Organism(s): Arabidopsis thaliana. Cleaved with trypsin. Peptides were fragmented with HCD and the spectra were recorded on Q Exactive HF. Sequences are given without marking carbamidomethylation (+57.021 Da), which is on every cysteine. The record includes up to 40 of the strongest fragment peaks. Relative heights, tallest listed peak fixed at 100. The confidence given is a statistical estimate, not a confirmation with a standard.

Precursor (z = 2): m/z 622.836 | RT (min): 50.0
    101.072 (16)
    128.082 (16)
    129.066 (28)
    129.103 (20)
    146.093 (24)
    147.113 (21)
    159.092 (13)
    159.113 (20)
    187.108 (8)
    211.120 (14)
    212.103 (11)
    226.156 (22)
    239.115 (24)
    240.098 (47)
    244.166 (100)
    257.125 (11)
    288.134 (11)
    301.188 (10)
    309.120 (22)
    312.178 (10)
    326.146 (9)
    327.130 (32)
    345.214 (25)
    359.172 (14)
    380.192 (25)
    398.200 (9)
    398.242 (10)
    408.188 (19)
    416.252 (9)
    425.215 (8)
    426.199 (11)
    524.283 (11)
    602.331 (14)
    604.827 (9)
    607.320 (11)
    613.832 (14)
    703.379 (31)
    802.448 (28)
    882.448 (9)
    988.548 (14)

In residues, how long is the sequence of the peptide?
Residues: 11.

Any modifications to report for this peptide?
Modifications to report: none.

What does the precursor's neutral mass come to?
Mass (neutral) 1243.657 Da, computed as (m/z − 1.00728) × 2.

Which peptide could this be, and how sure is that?
QQSVVTWATPK
Estimated confidence: 0.99

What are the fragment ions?
244.166 = y2, 240.098 = b2-17, 327.130 = b3-17, 703.379 = y6, 802.448 = y7, 345.214 = y3, 239.115 = b2-18, 226.156 = y2-18, 147.113 = y1, 159.113 = internal SV-28, 129.103 = y1-18, 101.072 = a1, 988.548 = y9, 613.832 = parent-18^2, 602.331 = y5, 359.172 = internal TWA, 159.092 = Imm-W, 426.199 = b4-17, 257.125 = b2, 288.134 = internal TW, 524.283 = b5-18, 398.242 = y4-18, 882.448 = b8-18, 416.252 = y4, 326.146 = b3-18, 425.215 = b4-18, 187.108 = internal SV